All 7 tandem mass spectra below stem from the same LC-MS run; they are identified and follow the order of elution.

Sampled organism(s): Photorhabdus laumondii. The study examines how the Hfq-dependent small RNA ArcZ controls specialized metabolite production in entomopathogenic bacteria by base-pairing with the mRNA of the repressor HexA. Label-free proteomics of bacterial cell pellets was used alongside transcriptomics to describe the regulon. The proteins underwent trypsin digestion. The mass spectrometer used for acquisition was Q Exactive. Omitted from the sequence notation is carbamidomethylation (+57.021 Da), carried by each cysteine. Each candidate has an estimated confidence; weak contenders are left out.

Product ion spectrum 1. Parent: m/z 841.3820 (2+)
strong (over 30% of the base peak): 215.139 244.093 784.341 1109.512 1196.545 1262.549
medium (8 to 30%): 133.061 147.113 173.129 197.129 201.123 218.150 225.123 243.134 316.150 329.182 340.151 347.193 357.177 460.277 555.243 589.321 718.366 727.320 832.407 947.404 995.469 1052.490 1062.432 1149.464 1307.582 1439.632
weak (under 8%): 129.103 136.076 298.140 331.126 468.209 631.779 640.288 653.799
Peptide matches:
#1 EIDQSGGYNEEIEAK: 99%
Identified fragments: [(147.113, "y1"), (218.150, "y2"), (347.193, "y3"), (460.277, "y4"), (589.321, "y5"), (718.366, "y6"), (832.407, "y7"), (995.469, "y8"), (1052.490, "y9"), (1109.512, "y10"), (1196.545, "y11"), (1439.632, "y13"), (243.134, "b2"), (129.103, "y1-H2O"), (201.123, "y2-NH3"), (329.182, "y3-H2O"), (1307.582, "y12-NH3"), (653.799, "y12-H2O++"), (225.123, "b2-H2O"), (340.151, "b3-H2O"), (468.209, "b4-H2O"), (215.139, "a2"), (244.093, "int DQ"), (331.126, "int DQS"), (357.177, "int IDQ"), (136.076, "imm(Y)")]

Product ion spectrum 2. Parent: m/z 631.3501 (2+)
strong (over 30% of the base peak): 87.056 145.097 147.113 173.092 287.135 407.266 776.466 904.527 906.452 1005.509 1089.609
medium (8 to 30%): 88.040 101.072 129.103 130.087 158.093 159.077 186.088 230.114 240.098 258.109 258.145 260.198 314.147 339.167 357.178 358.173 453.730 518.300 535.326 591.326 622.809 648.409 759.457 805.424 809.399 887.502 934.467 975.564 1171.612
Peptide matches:
#1 TANAQQLQFIK: 99%
Identified fragments: [(147.113, "y1"), (260.198, "y2"), (407.266, "y3"), (535.326, "y4"), (648.409, "y5"), (776.466, "y6"), (904.527, "y7"), (975.564, "y8"), (1089.609, "y9"), (173.092, "b2"), (287.135, "b3"), (358.173, "b4"), (129.103, "y1-H2O"), (130.087, "y1-NH3"), (518.300, "y4-NH3"), (887.502, "y7-NH3"), (145.097, "a2"), (158.093, "int AN-CO"), (186.088, "int AN"), (314.147, "int NAQ"), (87.056, "imm(N)"), (101.072, "imm(Q)")]
Probable co-eluting peptide: SAVAEGETLVMR (2+), giving b2 159.077, b3 258.145, y7 805.424, y8 934.467, y9 1005.509

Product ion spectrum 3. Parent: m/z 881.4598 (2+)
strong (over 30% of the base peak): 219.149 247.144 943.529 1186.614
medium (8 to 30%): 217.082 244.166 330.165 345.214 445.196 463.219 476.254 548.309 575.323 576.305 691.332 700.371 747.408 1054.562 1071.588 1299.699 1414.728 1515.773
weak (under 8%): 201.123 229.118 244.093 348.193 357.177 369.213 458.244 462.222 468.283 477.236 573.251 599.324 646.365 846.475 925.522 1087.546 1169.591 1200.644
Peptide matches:
#1 FVTDLDQPVTAVMTPK: 99%
Identified fragments: [(244.166, "y2"), (345.214, "y3"), (476.254, "y4"), (575.323, "y5"), (646.365, "y6"), (747.408, "y7"), (846.475, "y8"), (943.529, "y9"), (1071.588, "y10"), (1186.614, "y11"), (1299.699, "y12"), (1414.728, "y13"), (1515.773, "y14"), (247.144, "b2"), (348.193, "b3"), (463.219, "b4"), (576.305, "b5"), (691.332, "b6"), (458.244, "y4-H2O"), (925.522, "y9-H2O"), (1054.562, "y10-NH3"), (1169.591, "b11-H2O"), (219.149, "a2"), (548.309, "a5"), (201.123, "int VT"), (217.082, "int TD"), (229.118, "int DL"), (244.093, "int DQ"), (330.165, "int TDL"), (357.177, "int LDQ"), (369.213, "int PVTA"), (445.196, "int TDLD"), (468.283, "int PVTAV"), (599.324, "int PVTAVM")]

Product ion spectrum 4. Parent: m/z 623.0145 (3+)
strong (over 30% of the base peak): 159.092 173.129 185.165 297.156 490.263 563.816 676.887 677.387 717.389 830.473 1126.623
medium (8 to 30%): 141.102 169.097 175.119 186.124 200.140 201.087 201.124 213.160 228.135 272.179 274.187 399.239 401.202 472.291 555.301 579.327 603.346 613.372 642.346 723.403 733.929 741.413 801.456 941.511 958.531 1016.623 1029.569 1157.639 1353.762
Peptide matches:
#1 TVAEIAGVPAQINISEVR: 99%
Identified fragments: [(175.119, "y1"), (274.187, "y2"), (490.263, "y4"), (603.346, "y5"), (717.389, "y6"), (830.473, "y7"), (958.531, "y8"), (1029.569, "y9"), (1126.623, "y10"), (563.816, "y10++"), (201.124, "b2"), (401.202, "b4"), (642.346, "b7"), (741.413, "b8"), (941.511, "y8-NH3"), (555.301, "y10-NH3++"), (723.403, "b8-H2O"), (173.129, "a2"), (141.102, "int PA-CO"), (169.097, "int PA"), (200.140, "int IN-CO"), (201.087, "int AE"), (228.135, "int IN"), (297.156, "int PAQ")]

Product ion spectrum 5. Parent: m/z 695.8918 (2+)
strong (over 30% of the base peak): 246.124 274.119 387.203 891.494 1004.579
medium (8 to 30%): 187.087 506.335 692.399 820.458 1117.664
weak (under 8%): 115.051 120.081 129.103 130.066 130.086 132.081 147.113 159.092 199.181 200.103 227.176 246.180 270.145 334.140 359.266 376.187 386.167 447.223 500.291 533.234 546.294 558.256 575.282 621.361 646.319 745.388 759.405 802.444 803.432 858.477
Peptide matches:
#1 SWLLAQADFLVK: 99%
Identified fragments: [(147.113, "y1"), (246.180, "y2"), (359.266, "y3"), (506.335, "y4"), (621.361, "y5"), (692.399, "y6"), (820.458, "y7"), (891.494, "y8"), (1004.579, "y9"), (1117.664, "y10"), (274.119, "b2"), (387.203, "b3"), (500.291, "b4"), (129.103, "y1-H2O"), (130.086, "y1-NH3"), (802.444, "y7-H2O"), (803.432, "y7-NH3"), (246.124, "a2"), (199.181, "int LL-CO"), (200.103, "int AQ"), (227.176, "int LL"), (334.140, "int ADF"), (376.187, "int DFL"), (386.167, "int AQAD"), (447.223, "int ADFL"), (120.081, "imm(F)"), (159.092, "imm(W)")]

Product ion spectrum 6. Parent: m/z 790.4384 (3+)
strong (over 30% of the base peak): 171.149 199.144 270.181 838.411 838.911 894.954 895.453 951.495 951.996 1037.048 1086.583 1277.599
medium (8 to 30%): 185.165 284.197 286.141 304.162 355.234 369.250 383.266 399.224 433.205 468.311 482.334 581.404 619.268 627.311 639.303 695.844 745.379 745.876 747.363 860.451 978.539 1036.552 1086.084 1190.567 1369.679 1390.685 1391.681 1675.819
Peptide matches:
#1 VVVGLLLGEVISSNELKADEER: 99%
Identified fragments: [(304.162, "y2"), (433.205, "y3"), (619.268, "y5"), (747.363, "y6"), (860.451, "y7"), (1190.567, "y10"), (1277.599, "y11"), (639.303, "y11++"), (1390.685, "y12"), (695.844, "y12++"), (745.379, "y13++"), (1675.819, "y15"), (838.411, "y15++"), (894.954, "y16++"), (951.495, "y17++"), (1036.552, "y19++"), (1086.084, "y20++"), (199.144, "b2"), (355.234, "b4"), (581.404, "b6"), (171.149, "a2"), (270.181, "int VGL"), (284.197, "int GLL"), (286.141, "int GEV"), (369.250, "int VVGL"), (383.266, "int VGLL"), (399.224, "int LGEV"), (745.876, "y13++ M+1"), (838.911, "y15++ M+1"), (895.453, "y16++ M+1"), (951.996, "y17++ M+1"), (1037.048, "y19++ M+1"), (1086.583, "y20++ M+1"), (1391.681, "y12 M+1")]

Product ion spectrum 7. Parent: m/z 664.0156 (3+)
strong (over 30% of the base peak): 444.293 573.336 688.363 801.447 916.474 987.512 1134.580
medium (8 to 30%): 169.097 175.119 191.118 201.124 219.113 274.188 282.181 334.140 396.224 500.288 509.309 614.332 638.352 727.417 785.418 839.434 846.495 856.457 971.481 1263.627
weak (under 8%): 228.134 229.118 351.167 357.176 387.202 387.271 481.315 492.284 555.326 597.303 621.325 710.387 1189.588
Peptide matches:
#1 FAPALNIEFADIDEGLVR: 99%
Identified fragments: [(175.119, "y1"), (274.188, "y2"), (387.271, "y3"), (444.293, "y4"), (573.336, "y5"), (688.363, "y6"), (801.447, "y7"), (916.474, "y8"), (987.512, "y9"), (1134.580, "y10"), (1263.627, "y11"), (219.113, "b2"), (387.202, "b4"), (500.288, "b5"), (614.332, "b6"), (727.417, "b7"), (856.457, "b8"), (1189.588, "b11"), (555.326, "y5-H2O"), (597.303, "b6-NH3"), (710.387, "b7-NH3"), (839.434, "b8-NH3"), (191.118, "a2"), (169.097, "int AP"), (201.124, "int DI-CO"), (228.134, "int LN"), (229.118, "int DI"), (282.181, "int PAL"), (334.140, "int FAD"), (357.176, "int NIE"), (396.224, "int PALN"), (509.309, "int PALNI"), (638.352, "int PALNIE")]